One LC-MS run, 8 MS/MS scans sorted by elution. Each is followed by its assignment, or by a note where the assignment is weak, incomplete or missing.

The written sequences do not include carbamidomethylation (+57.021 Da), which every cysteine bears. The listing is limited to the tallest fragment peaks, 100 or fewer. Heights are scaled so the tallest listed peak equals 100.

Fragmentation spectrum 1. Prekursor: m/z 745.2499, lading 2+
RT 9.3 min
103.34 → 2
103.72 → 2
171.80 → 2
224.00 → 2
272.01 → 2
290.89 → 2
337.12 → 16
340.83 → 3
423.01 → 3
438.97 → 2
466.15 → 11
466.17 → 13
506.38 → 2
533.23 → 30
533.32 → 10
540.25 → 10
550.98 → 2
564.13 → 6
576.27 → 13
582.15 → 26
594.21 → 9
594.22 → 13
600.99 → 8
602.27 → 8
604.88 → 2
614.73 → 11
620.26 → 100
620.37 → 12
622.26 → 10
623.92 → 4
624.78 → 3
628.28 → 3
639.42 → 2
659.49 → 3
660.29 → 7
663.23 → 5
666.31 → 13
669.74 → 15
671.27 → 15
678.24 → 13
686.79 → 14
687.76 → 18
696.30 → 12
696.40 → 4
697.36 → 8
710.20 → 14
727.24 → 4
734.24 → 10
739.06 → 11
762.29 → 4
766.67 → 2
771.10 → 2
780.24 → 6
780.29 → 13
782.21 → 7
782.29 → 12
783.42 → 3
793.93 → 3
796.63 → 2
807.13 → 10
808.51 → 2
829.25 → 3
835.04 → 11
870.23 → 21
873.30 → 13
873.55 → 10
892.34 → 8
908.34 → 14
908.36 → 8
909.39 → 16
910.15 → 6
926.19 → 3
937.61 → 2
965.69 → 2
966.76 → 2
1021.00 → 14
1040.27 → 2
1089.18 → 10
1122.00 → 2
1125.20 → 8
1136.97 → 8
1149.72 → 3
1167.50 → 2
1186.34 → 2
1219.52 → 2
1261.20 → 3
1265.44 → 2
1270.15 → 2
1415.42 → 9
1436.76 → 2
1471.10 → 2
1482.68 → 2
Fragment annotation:
533.23 y5
620.26 y6
780.29 y7
908.36 y8
582.15 b5
710.20 b6
870.23 b7
762.29 y7-H2O
564.13 b5-H2O
Candidate peptides: {"[-17.0265]-QSSS[+79.9663]EQCSDGEGR": "55%", "[-17.0265]-QS[+79.9663]SSEQCSDGEGR": "15%", "[-17.0265]-QSS[+79.9663]SEQCSDGEGR": "15%"}
Precursor neutral mass: 1488.485 Da

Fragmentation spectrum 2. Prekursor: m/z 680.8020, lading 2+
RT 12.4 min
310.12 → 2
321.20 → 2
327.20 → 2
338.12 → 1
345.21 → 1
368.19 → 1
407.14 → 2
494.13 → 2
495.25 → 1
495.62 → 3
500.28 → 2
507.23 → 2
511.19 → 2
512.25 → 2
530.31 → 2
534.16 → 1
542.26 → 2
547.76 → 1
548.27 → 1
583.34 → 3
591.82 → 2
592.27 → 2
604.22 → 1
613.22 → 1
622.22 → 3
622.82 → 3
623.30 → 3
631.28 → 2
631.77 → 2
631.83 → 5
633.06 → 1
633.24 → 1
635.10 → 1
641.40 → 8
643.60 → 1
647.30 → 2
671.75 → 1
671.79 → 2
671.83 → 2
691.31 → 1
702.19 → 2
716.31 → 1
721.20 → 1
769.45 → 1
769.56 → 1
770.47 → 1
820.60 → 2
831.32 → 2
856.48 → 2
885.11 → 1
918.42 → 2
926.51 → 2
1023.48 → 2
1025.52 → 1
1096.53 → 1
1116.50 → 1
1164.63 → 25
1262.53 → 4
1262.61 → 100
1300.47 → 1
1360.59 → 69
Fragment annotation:
345.21 y3
641.40 y6
321.20 y6++
769.45 y7
856.48 y8
1023.48 y9
512.25 y9++
547.76 y10++
327.20 y3-H2O
407.14 b4-H3PO4
622.22 b6-H3PO4
702.19 b6-H2O
918.42 b9-H3PO4
1116.50 b11-H3PO4
310.12 a3
671.79 precursor-H2O++
1360.59 precursor
548.27 y10++ iso1
Candidate peptides: {"S[+79.9663]VAS[+79.9663]SQPAKPTK": "90%"}
Modified residues: phosphorylation on S1 and phosphorylation on S4; Molecular formula: C51H91N15O24P2; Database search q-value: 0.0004; Precursor neutral mass: 1359.589 Da

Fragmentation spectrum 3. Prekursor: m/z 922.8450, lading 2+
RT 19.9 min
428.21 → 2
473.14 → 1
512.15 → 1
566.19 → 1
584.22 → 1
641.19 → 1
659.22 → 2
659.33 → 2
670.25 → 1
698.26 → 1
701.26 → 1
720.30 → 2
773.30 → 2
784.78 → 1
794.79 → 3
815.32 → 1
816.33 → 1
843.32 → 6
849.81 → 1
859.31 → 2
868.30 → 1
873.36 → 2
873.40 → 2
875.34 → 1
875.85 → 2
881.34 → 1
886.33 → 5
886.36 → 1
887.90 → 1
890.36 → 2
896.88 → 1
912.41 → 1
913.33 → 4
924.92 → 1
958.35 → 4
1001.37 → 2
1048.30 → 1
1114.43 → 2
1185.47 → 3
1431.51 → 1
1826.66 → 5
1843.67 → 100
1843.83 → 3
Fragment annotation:
701.26 y5
473.14 b4
659.22 b6
843.32 b8
641.19 b6-H2O
Candidate peptides: {"FGS[+79.9663]TADALVSDDET[+79.9663]TR": "20%", "FGS[+79.9663]TADALVSDDETT[+79.9663]R": "20%", "FGST[+79.9663]ADALVSDDET[+79.9663]TR": "15%", "FGST[+79.9663]ADALVSDDETT[+79.9663]R": "15%"}
Precursor neutral mass: 1843.675 Da

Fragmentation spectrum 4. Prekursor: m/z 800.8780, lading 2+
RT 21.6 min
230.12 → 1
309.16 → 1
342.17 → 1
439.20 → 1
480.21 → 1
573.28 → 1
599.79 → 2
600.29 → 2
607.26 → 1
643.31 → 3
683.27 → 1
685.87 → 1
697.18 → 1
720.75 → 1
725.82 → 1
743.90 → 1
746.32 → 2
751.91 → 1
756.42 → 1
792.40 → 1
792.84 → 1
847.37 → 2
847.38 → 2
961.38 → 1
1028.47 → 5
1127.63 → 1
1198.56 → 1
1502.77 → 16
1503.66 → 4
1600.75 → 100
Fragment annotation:
1028.47 y9
1198.56 y11
599.79 y11++
643.31 y12++
573.28 b6
756.42 y7-H3PO4
1600.75 precursor
600.29 y11++ iso1
Candidate peptides: {"DSISAVSSEKVS[+79.9663]PSK": "65%", "DSISAVSSEKVSPS[+79.9663]K": "15%", "DSISAVSS[+79.9663]EKVSPSK": "5%"}
Precursor neutral mass: 1599.741 Da

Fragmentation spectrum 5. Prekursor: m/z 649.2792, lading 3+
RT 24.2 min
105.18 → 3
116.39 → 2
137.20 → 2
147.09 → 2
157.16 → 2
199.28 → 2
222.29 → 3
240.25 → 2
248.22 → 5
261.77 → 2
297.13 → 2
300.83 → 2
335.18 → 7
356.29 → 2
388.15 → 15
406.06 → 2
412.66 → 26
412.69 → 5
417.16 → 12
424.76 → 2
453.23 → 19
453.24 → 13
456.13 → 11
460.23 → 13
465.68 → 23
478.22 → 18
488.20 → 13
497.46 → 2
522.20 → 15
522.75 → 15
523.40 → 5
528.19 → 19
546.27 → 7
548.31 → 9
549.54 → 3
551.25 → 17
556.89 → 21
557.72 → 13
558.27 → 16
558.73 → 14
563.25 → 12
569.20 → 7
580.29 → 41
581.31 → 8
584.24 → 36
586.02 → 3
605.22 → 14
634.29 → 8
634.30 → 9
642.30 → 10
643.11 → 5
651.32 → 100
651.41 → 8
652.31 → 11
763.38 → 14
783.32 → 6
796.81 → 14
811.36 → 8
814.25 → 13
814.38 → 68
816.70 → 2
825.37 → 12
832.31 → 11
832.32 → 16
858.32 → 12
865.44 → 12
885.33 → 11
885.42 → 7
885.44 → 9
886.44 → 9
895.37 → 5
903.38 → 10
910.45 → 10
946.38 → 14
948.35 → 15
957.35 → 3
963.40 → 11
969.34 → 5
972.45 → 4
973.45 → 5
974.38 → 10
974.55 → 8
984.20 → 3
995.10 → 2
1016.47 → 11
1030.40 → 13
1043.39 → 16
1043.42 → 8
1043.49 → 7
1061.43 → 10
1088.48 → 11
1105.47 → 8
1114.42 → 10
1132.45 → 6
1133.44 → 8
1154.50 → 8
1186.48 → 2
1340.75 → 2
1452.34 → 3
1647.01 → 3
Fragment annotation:
580.29 y4
651.32 y5
814.38 y6
885.42 y7
972.45 y8
1043.49 y9
388.15 b5++
832.31 b6
974.38 b8
1132.45 b10
563.25 y4-NH3
634.30 y5-NH3
478.22 y8-NH3++
885.33 b7-H2O
957.35 b8-NH3
1043.39 b9-H2O
522.20 b9-H2O++
557.72 b10-H2O++
946.38 a8
Candidate peptides: {"YRPY[+79.9663]DGAASAYAQNYR": "85%", "Y[+79.9663]RPYDGAASAYAQNYR": "15%"}
Modified residues: phosphorylation on Y4; Molecular formula: C83H117N24O29P; Precursor neutral mass: 1944.816 Da

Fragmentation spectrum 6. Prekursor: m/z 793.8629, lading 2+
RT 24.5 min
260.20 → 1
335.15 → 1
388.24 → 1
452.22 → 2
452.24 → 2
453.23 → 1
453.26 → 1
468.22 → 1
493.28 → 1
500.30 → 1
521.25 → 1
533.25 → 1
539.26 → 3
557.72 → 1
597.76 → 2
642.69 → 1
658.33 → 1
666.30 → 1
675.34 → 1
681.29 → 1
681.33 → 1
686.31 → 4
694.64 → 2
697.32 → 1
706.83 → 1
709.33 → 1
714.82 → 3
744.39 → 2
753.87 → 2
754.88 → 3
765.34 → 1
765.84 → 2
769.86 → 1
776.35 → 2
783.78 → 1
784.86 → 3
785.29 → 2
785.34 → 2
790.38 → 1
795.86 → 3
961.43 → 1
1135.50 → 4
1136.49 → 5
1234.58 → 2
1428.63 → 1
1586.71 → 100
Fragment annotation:
260.20 y2
961.43 y7
1135.50 y9
1234.58 y10
686.31 y11++
1428.63 y12
714.82 y12++
765.34 y13++
452.22 b5
539.26 b6
335.15 b4-H2O
521.25 b6-H2O
709.33 b8-H2O
784.86 precursor-H2O++
785.34 precursor-NH3++
1586.71 precursor
765.84 y13++ iso1
1136.49 y9 iso1
Candidate peptides: {"GTGHVSSTY[+79.9663]VEELK": "95%"}
Modified residues: phosphorylation on Y9; Molecular formula: C65H104N17O27P; Precursor neutral mass: 1585.711 Da

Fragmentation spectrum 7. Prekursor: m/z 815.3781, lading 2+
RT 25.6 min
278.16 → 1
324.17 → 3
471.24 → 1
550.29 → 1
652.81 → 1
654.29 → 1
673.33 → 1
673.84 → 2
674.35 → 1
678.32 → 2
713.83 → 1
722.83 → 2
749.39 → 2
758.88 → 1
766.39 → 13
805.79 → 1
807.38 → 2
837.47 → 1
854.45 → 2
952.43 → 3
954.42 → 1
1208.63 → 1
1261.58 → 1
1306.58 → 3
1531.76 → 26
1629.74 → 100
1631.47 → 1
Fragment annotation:
952.43 y8
1306.58 y11
324.17 b3
678.32 b6
854.45 y8-H3PO4
1208.63 y11-H3PO4
673.33 y12-H3PO4++
766.39 precursor-H3PO4++
1629.74 precursor
673.84 y12-H3PO4++ iso1
Candidate peptides: {"VSHPQEPMLTAS[+79.9663]PR": "50%", "VSHPQEPMLT[+79.9663]ASPR": "10%"}
Precursor neutral mass: 1628.742 Da

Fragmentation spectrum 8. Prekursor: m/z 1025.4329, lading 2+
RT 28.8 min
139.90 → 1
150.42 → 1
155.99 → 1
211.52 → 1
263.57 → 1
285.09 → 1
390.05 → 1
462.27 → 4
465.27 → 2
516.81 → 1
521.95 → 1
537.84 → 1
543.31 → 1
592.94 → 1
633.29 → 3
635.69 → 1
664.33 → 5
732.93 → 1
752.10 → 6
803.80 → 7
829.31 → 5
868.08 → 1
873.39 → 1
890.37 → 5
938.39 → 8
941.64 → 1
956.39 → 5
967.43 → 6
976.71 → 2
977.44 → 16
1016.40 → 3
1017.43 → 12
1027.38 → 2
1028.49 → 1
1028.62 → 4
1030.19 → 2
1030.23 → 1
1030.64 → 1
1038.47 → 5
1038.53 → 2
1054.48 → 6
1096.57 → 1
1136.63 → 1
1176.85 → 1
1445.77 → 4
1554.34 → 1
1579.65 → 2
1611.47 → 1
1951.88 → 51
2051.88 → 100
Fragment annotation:
462.27 y4
664.33 y6
1054.48 y10
938.39 b16++
Candidate peptides: {"YS[+79.9663]EPRPWSSTDSDSSLR": "50%", "Y[+79.9663]SEPRPWSSTDSDSSLR": "30%"}
Precursor neutral mass: 2048.851 Da

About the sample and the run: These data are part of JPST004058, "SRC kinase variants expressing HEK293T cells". Source species: Homo sapiens. Recorded for this sample: strain: HEK293T; material: cell lysate; extract: TiO2 phosphopeptide enrichment. Peptides were produced with trypsin as the protease.